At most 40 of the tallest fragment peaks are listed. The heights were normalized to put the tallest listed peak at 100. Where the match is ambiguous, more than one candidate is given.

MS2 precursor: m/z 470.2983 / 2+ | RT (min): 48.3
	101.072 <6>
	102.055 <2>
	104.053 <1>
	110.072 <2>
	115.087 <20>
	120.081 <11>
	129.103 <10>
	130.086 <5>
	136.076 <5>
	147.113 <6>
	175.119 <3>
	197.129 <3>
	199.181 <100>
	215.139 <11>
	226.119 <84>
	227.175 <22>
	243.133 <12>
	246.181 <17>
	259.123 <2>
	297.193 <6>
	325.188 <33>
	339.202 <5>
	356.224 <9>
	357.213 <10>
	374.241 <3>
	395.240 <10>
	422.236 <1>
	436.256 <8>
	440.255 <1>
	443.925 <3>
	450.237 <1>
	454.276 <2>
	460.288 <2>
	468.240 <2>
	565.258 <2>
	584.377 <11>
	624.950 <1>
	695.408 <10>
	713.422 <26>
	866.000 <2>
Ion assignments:
147.113 → y1 +K
246.181 → y2 +V
374.241 → y3 +Q
584.377 → y5 +LP
713.422 → y6 +E
357.213 → y6 2+
227.175 → b2 +LI
356.224 → b3 +E
129.103 → y1-H2O
130.086 → y1-NH3
695.408 → y6-H2O
199.181 → a2
215.139 → internal IE-CO
226.119 → internal PQ
243.133 → internal IE
325.188 → internal PQV
339.202 → internal LPQ
101.072 → Q immonium
102.055 → E immonium
ID: LIELPQVK
Confidence in the match: 0.99
PTMs: none; Theoretical neutral mass: 938.5801 Da; Matched intensity: 81%; Residues the ladder does not order: L4-P5

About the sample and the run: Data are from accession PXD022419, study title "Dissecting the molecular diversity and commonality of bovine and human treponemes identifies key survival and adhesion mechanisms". The sample: material: cell pellet. Proteolytic enzyme: trypsin. Instrument of acquisition: Q Exactive.